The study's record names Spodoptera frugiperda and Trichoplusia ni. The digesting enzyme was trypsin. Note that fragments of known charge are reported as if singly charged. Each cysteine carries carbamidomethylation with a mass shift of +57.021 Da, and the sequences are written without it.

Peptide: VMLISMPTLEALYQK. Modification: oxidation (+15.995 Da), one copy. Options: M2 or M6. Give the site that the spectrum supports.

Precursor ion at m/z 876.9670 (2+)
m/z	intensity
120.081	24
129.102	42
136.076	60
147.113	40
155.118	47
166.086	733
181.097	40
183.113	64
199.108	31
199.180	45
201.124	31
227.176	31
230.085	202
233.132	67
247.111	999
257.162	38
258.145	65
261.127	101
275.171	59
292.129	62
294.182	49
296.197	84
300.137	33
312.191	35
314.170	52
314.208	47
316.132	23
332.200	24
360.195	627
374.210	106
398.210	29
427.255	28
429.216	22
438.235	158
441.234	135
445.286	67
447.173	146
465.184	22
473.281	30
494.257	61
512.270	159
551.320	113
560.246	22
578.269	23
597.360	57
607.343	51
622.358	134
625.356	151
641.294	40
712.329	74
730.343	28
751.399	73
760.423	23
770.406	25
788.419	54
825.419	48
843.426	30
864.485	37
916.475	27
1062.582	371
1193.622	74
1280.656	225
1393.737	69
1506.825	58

On the basis of b2 at 247.111, b3 at 360.195 and y11 at 1280.656, the site that fits is M2, not M6. Answer: M2 (VM[Oxidation]LISMPTLEALYQK).

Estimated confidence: 99%
Fragment annotation: 247.111 (b2), 360.195 (b3), 1062.582 (y9), 1280.656 (y11), 512.270 (PTLEA internal), 438.235 (y3), 625.356 (PTLEAL internal), 441.234 (PTLE internal), 622.358 (y5), 551.320 (y4), 374.210 (M[Oxidation]LI internal), 261.127 (M[Oxidation]L internal), 296.197 (b3-CH4SO), 1193.622 (y10), 751.399 (y6), 1393.737 (y12), 233.132 (M[Oxidation]L-CO internal), 445.286 (a4), 258.145 (y2-NH3), 183.113 (b2-CH4SO), 292.129 (YQ internal), 136.076 (imm(Y)), 275.171 (y2), 1506.825 (y13), 314.170 (LEA internal), 294.182 (PTL-H2O internal), 314.208 (LIS internal), 199.180 (LI-CO internal), 129.102 (y1-H2O), 147.113 (y1), 181.097 (PT-H2O internal), 257.162 (y2-H2O), 864.485 (y7), 312.191 (PTL internal), 201.124 (IS internal), 199.108 (PT internal), 227.176 (LI internal), 473.281 (b4), 427.255 (LEAL internal), 332.200 (a3), 316.132 (SMP internal), 429.216 (ISMP internal)